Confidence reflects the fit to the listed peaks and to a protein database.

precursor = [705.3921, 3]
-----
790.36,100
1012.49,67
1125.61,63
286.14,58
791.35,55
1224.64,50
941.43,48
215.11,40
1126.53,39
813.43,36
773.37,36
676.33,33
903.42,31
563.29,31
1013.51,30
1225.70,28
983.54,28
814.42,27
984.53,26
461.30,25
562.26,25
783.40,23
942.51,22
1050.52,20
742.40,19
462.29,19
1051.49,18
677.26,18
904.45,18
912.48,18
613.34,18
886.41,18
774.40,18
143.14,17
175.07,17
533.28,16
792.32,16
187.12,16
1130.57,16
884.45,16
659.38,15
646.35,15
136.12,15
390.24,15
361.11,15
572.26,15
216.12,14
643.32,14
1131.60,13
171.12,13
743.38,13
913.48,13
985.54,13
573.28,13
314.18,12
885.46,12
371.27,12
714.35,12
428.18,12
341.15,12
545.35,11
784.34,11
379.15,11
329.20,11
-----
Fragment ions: 136.12 = imm(Y), 175.07 = y1, 187.12 = a2, 215.11 = b2, 286.14 = b3, 462.29 = y4, 533.28 = y5, 562.26 = b5, 563.29 = y11(2+), 613.34 = y12(2+), 646.35 = y6, 676.33 = b6, 677.26 = b6+i, 783.40 = y7, 784.34 = y7+i, 884.45 = y8, 941.43 = y9, 942.51 = y9+i, 1012.49 = y10, 1013.51 = y10+i, 1125.61 = y11, 1126.53 = y11+i, 1224.64 = y12, 1225.70 = y12+i
Suggested sequence: VDALYNTIVIAGTHLASSIR
Assignment confidence: 99%
PTMs: none
Mass error: +0.6 ppm
Matched intensity: 47%
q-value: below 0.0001
Precursor neutral mass: 2113.154 Da
Order not fixed by the main ion series: V1-D2, L4-Y5, T7-I8, S17-I19

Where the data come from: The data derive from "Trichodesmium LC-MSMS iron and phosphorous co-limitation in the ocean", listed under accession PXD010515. Organism of origin: Trichodesmium erythraeum IMS101. Conditions of this sample: strain: IMS101. The protease here was trypsin. Note that the instrument was Orbitrap Fusion. MS2 resolution: low (0.5 m/z tolerance).